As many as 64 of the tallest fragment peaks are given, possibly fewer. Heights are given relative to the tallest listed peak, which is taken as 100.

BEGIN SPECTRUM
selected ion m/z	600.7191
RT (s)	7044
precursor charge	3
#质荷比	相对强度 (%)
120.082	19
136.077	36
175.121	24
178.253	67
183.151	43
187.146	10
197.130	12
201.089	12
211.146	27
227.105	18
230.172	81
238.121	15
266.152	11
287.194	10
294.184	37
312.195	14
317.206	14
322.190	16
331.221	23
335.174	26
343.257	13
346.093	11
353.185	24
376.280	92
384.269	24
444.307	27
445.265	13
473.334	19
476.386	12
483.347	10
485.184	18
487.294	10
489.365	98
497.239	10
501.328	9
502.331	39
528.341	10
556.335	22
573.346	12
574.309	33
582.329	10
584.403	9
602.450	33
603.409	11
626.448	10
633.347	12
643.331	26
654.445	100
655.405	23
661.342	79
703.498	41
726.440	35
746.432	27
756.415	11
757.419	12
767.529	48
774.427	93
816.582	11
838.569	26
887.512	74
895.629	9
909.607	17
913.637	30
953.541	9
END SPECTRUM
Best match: (+229.16)-SQESILPLTLLK(+229.16) [99%]
Theoretical neutral mass: 1799.1174 Da
Precursor mass error: +10.0 ppm
Matched intensity: 47%
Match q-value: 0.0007
Protein match: Transcriptional regulator, LysR family (Dhaf_0573, B8FUZ3)
Location: 272-283
Neutral mass: 1799.135 Da
Residues the ladder does not order: none
Matched peaks: 230.172 [whole tag], 294.184 [internal-PLT-H2O], 312.195 [internal-PLT], 317.206 [b1+], 376.280 [y1+], 445.265 [b2+], 489.365 [y2+], 574.309 [b3+], 602.450 [y3+], 633.347 [a4+], 643.331 [b4-H2O+], 661.342 [b4+], 703.498 [y4+], 746.432 [a5+], 756.415 [b5-H2O+], 774.427 [b5+], 816.582 [y5+], 887.512 [b6+], 895.629 [y6-H2O+], 913.637 [y6+]

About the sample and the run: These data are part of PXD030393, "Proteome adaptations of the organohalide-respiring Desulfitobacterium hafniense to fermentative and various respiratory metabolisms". Taxonomy: Desulfitobacterium hafniense DCB-2. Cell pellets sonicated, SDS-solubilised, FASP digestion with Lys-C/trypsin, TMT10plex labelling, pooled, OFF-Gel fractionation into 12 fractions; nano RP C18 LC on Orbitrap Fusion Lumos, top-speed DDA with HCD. Sample conditions: strain: DCB-2; material: cells; extract: OFF-Gel peptide fraction; fraction: 07. For digestion, trypsin was used. Instrument and fragmentation method: Orbitrap Fusion Lumos, HCD.